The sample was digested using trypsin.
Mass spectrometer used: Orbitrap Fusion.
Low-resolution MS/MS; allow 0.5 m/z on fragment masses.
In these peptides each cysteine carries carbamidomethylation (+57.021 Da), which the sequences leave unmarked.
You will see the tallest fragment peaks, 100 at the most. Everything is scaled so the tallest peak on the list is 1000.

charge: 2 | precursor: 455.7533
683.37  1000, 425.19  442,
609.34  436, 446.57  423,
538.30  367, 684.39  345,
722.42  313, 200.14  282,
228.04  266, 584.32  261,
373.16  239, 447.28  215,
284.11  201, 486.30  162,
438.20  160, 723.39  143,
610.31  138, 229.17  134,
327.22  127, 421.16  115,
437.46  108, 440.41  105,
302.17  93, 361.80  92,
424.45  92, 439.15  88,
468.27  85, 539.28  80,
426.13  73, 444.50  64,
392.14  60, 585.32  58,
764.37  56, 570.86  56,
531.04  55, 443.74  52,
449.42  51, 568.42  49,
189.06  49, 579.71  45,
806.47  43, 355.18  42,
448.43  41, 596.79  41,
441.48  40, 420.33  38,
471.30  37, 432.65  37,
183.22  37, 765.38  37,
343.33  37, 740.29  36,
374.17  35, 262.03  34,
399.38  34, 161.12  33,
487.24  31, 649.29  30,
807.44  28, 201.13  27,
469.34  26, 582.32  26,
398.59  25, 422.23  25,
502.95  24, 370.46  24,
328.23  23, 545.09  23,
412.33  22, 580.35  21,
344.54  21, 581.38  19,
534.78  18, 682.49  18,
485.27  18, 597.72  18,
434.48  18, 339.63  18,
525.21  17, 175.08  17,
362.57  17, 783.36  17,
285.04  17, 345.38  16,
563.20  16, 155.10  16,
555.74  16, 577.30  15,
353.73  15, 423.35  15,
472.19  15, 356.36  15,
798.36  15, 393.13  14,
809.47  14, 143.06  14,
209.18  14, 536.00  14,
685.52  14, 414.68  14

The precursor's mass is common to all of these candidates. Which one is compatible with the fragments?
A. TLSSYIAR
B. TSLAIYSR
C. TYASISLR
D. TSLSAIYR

B; TSLAIYSR.

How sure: confident
Explained peaks:
a2 161.12
b2 189.06
b3-H2O 284.11
b3 302.17
b4-H2O 355.18
b4-H2O isotope 356.36
y6++ 361.80
b4 373.16
b4 isotope 374.17
y3 425.19
y3 isotope 426.13
parent-H2O++ 446.57
b5-H2O 468.27
b5-H2O isotope 469.34
b5 486.30
b5 isotope 487.24
y4 538.30
y4 isotope 539.28
y5 609.34
y5 isotope 610.31
b6 649.29
y6 722.42
y6 isotope 723.39